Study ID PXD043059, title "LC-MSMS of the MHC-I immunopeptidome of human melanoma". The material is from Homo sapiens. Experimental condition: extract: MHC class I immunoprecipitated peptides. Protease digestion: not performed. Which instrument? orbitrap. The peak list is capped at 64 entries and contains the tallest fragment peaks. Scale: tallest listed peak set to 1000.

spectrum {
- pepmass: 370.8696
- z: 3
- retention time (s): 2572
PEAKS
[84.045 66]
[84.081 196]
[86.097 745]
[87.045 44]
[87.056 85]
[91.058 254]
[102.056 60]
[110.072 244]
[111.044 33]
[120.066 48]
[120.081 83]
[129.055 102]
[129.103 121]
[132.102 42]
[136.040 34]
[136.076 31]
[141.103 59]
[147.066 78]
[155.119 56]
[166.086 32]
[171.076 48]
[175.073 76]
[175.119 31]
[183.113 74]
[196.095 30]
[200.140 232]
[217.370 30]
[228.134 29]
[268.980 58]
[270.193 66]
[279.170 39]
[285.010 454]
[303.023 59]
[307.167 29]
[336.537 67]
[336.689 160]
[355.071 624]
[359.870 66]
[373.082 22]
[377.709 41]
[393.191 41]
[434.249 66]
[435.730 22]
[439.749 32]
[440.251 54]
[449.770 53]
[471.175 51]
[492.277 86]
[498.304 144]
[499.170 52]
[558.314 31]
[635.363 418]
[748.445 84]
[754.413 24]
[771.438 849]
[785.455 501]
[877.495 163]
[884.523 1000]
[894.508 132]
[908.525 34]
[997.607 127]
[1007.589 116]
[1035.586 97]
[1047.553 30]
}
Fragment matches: 120.066 is y1 +T, 270.193 is b2 +RL, 498.304 is b4 +ID, 635.363 is b5 +H, 748.445 is b6 +L, 877.495 is b7 +E, 102.056 is y1-H2O, 84.045 is immonium E-H2O, 86.097 is immonium L/I, 87.056 is immonium N, 110.072 is immonium H
Best candidate: RLIDHLENT [very high]
Modified residues: none | Elemental formula: C47H79N15O16 | Matched intensity: 24% | Bond coverage: 6 of 8 | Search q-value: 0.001 | Protein match: Probable ATP-dependent RNA helicase DDX47 (DDX47, Q9H0S4) | Species: Homo sapiens | Measured neutral mass: 1109.587 Da | Residues the ladder does not order: R1-L2, I3-D4